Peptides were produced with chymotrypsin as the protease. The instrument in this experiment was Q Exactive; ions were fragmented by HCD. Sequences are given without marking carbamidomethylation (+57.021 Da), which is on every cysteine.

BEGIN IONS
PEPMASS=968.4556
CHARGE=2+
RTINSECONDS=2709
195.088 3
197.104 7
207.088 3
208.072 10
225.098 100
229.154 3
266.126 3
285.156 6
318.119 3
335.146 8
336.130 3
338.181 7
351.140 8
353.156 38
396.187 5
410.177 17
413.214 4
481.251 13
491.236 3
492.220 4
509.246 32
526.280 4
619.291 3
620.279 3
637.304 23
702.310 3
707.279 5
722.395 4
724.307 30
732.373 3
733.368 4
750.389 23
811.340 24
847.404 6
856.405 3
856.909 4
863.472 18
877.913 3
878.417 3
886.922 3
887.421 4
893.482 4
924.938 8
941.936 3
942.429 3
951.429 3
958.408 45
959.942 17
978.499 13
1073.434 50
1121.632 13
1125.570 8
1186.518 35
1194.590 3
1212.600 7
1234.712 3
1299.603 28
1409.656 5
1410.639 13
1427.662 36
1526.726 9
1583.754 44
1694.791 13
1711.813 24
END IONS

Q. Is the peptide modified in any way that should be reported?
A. The answer is no.

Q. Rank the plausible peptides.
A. SHQGVQLIDFSPCERY (prob. 0.99)

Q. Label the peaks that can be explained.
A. {"b_2+": 225.10, "y_8+": 1073.43, "y_7+": 958.41, "y_13+": 1583.75, "b_3+": 353.16, "y_11+": 1427.66, "y_9+": 1186.52, "b_5+": 509.25, "y_5+": 724.31, "y_10+": 1299.60, "y_14+": 1711.81, "y_6+": 811.34, "b_7+": 750.39, "b_6+": 637.30, "b_8+": 863.47, "precursor-NH3++": 959.94, "b_4+": 410.18, "a_5+": 481.25, "b_9+": 978.50, "y_11-NH3+": 1410.64, "y_14-NH3+": 1694.79, "y_12+": 1526.73, "y_15++": 924.94, "b_3-H2O+": 335.15, "b_10+": 1125.57, "b_11+": 1212.60, "a_2+": 197.10, "y_2+": 338.18, "QGV internal": 285.16, "y_14-H2O++": 847.40, "y_5-NH3+": 707.28, "y_11-H2O+": 1409.66, "a_7+": 722.40, "QGVQ internal": 413.21, "y_14++ iso1": 856.91, "b_7-NH3+": 733.37, "b_5-NH3+": 492.22, "b_11-H2O+": 1194.59, "b_5-H2O+": 491.24, "b_2-H2O+": 207.09, "b_15++ iso1": 878.42, "b_7-H2O+": 732.37, "HQ internal": 266.13, "b_3-NH3+": 336.13, "y_14++": 856.41, "b_6-NH3+": 620.28, "b_15++": 877.91, "b_6-H2O+": 619.29}